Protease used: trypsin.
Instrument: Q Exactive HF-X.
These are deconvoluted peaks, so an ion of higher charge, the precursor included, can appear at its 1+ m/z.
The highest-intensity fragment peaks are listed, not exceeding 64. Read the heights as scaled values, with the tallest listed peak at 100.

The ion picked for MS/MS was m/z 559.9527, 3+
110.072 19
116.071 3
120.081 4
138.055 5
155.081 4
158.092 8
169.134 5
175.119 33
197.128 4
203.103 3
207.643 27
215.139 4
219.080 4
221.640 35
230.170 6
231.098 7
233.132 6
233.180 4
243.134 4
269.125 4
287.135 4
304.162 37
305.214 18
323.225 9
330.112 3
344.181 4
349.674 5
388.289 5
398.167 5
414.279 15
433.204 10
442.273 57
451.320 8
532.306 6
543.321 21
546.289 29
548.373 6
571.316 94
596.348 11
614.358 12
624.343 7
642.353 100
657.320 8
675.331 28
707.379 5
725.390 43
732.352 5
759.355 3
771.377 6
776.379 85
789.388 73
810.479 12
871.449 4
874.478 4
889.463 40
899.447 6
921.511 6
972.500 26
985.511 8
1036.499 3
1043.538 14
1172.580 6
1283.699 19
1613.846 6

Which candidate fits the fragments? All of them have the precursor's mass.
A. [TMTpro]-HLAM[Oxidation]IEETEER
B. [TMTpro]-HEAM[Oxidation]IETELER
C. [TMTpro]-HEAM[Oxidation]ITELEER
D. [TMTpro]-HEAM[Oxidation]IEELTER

It's C: [TMTpro]-HEAM[Oxidation]ITELEER.

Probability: 99%
Peak identities: 642.353 (b3), 571.316 (b2), 776.379 (y6), 789.388 (b4), 442.273 (b1), 725.390 (b4-CH4SO), 889.463 (y7), 304.162 (y2), 221.640 (b1 2+), 175.119 (y1), 546.289 (y4), 675.331 (y5), 972.500 (y8-CH4SO), 543.321 (a2), 110.072 (imm H), 305.214 (cleaved tag), 414.279 (a1), 1043.538 (y9-CH4SO), 614.358 (a3), 433.204 (y3), 985.511 (b6-H2O), 657.320 (y5-H2O), 158.092 (y1-NH3), 624.343 (b3-H2O), 231.098 (internal-TE), 1172.580 (y10-CH4SO), 771.377 (b4-H2O), 243.134 (internal-EL), 287.135 (y2-NH3), 197.128 (internal-IT-H2O), 219.080 (internal-AM[Oxidation]), 215.139 (internal-IT), 871.449 (y7-H2O), 344.181 (internal-ITE), 203.103 (internal-TE-CO), 759.355 (y6-NH3), 1036.499 (y8)